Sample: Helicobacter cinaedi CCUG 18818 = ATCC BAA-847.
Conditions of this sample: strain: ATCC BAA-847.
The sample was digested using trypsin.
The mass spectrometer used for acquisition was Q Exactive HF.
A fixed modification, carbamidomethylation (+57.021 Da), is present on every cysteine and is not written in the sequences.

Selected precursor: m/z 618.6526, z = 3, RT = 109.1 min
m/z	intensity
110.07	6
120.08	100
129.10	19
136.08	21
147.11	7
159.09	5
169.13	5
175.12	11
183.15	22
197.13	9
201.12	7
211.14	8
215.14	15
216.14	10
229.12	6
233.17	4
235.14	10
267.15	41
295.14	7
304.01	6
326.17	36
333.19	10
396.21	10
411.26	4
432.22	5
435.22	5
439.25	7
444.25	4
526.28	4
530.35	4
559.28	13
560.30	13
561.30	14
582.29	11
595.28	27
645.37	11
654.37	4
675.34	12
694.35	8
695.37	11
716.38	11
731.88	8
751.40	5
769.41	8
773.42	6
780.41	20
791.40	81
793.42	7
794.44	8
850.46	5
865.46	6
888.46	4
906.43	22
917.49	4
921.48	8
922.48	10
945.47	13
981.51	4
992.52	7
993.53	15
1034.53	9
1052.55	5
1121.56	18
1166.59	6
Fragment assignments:
- 175.12: y_1
- 432.22: y_3
- 595.28: y_4
- 694.35: y_5
- 791.40: y_6
- 396.21: y_6²⁺
- 906.43: y_7
- 1034.53: y_8
- 1121.56: y_9
- 675.34: y_11²⁺
- 731.88: y_12²⁺
- 780.41: y_13²⁺
- 295.14: b_2
- 267.15: a_2
- 169.13: PV-CO internal
- 183.15: PL-CO internal
- 197.13: PV internal
- 201.12: LS internal
- 211.14: PL internal
- 229.12: LD internal
- 326.17: PLD internal
- 439.25: PLDL internal
- 526.28: PLDLS internal
- 120.08: immonium F
- 136.08: immonium Y
Match: FFPLDLSKDPVYQER (99%)
Modifications: none; Formula: C87H128N20O25; Calculated mass: 1852.9359 Da; Mass error: +0.0 ppm; Explained intensity: 61%; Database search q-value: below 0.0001; Taxon: Helicobacter cinaedi; Order not fixed by the main ion series: D5-L6, Q13-E14